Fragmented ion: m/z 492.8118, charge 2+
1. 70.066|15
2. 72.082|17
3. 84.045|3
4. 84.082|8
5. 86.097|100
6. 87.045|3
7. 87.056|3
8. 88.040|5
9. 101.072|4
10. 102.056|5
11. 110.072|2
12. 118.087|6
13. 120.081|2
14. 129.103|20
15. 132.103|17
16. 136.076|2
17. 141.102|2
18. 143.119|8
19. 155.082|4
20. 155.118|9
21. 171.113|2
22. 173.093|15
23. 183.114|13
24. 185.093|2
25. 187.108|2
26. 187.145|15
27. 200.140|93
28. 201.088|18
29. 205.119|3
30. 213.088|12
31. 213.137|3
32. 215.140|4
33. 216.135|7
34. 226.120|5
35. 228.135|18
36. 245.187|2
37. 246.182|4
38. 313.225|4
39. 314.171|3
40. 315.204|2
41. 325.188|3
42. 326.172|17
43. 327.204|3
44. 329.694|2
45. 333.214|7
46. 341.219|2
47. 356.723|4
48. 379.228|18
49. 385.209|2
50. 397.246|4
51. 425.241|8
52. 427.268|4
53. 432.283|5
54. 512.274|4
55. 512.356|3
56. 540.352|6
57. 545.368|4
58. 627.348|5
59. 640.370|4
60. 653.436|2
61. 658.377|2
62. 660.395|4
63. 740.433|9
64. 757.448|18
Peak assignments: 132.103 y1, 245.187 y2, 201.088 b2, 314.171 b3, 385.209 b4, 627.348 b6, 740.433 b7, 173.093 a2, 313.225 int IAK, 341.219 int NLI, 427.268 int IAKN, 84.045 immonium E-H2O, 84.082 immonium K-NH3, 86.097 immonium L/I, 87.056 immonium N, 102.056 immonium E
Proposed peptide: AEIAKNLIL 95%
PTMs: none
Molecular formula: C45H81N11O13
Monoisotopic mass: 983.6015 Da
Error: +7.6 ppm
Matched intensity: 33%
Cleavages seen: 6 of 8
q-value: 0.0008
From protein: SUMO-activating enzyme subunit 1 (SAE1, Q9UBE0)
Measured neutral mass: 983.609 Da
Probably co-isolated: NLPDIVSKV, charge 2, m/z 492.79; its peaks: 118.087 y1, 228.135 b2, 246.182 y2, 325.188 b3, 333.214 y3, 432.283 y4, 545.368 y5, 660.395 y6, 757.448 y7

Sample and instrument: Species sampled: Homo sapiens. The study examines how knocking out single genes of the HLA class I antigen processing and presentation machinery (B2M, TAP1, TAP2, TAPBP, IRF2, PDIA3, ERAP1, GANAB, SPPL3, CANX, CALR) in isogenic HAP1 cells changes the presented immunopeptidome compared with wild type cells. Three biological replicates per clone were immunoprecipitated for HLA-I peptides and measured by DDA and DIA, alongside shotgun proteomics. Sample details: strain: HAP1; material: cultured cells; extract: HLA class I immunopeptides (W6/32 immunoprecipitation). No protease step here; the peptides were measured undigested. The instrument in this experiment was Q Exactive HF; ions were fragmented by HCD.